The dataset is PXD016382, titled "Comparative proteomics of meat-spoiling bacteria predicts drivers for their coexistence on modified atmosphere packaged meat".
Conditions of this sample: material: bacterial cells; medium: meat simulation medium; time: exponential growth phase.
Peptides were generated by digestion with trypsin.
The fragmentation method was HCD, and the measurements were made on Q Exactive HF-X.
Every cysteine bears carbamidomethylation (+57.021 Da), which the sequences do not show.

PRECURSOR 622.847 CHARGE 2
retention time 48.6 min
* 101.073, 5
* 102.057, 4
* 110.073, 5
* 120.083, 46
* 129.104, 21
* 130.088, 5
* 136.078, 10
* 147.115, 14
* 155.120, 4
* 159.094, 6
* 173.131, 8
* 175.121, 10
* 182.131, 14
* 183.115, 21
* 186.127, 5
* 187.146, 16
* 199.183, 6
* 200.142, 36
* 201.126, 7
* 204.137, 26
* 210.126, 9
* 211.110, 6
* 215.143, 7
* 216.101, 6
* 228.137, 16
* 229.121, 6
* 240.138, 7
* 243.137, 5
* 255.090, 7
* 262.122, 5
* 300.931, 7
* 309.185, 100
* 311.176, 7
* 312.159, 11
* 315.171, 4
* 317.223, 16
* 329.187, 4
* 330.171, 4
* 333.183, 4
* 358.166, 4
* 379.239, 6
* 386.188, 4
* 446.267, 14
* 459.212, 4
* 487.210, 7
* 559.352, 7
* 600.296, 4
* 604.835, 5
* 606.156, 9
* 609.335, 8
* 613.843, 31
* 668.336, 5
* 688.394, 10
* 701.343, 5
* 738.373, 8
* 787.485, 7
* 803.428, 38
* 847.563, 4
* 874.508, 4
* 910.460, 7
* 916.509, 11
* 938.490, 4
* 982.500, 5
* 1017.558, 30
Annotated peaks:
mz,ion
101.073,a(1)
102.057,Imm-E
129.104,y(1)-H2O
130.088,y(1)-NH3
147.115,y(1)
173.131,VT-CO internal
183.115,VT-H2O internal
186.127,y(2)-H2O
187.146,TI-CO internal
200.142,a(2)
201.126,VT internal
204.137,y(2)
210.126,b(2)-H2O
211.110,b(2)-NH3
215.143,TI internal
228.137,b(2)
229.121,ID internal
243.137,EI internal
311.176,b(3)-H2O
312.159,b(3)-NH3
317.223,y(3)
329.187,b(3)
330.171,TID internal
358.166,IDE internal
446.267,y(4)
459.212,TIDE internal
487.210,DEIE internal
559.352,y(5)
613.843,prec-H2O 2+
668.336,b(6)-H2O
688.394,y(6)
803.428,y(7)
910.460,b(8)-H2O
916.509,y(8)
1017.558,y(9)
Possible peptides: {"QVTIDEIEIGK": "99%"}
Modified residues: none | Elemental formula: C54H93N13O20 | Calculated monoisotopic mass: 1243.6660 Da | Share of listed intensity explained: 58% | Bonds covered: 9 of 10 | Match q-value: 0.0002 | Organism: Carnobacterium maltaromaticum | Precursor neutral mass: 1243.679 Da | Residues whose order the peaks leave open: Q1-V2
Apparently also in the isolation window: FTHISTGGGASLEYLEGK [z=3] - y(3) 333.183, b(3) 386.188, y(5) 609.335, y(6) 738.373, y(8) 938.490